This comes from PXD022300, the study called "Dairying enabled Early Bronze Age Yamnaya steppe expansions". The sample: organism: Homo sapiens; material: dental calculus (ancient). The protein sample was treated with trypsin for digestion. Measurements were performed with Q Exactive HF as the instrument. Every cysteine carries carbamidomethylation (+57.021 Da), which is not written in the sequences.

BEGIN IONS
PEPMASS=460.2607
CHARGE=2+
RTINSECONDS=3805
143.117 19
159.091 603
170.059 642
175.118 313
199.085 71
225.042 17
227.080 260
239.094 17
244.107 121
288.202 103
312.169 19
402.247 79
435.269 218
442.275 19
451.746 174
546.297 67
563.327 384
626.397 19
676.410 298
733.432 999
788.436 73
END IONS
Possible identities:
1. WGLQFLR (firm, 99%)
PTMs: none | Formula: C45H66N12O9 | Matched intensity: 73% | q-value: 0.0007 | Measured neutral mass: 918.507 Da | Residues whose order the peaks leave open: none
Peak identities: Imm-W = 159.09, y1 = 175.12, b2 = 244.11, y2 = 288.20, y3 = 435.27, prec-NH3++ = 451.75, y4-NH3 = 546.30, y4 = 563.33, y5 = 676.41, y6 = 733.43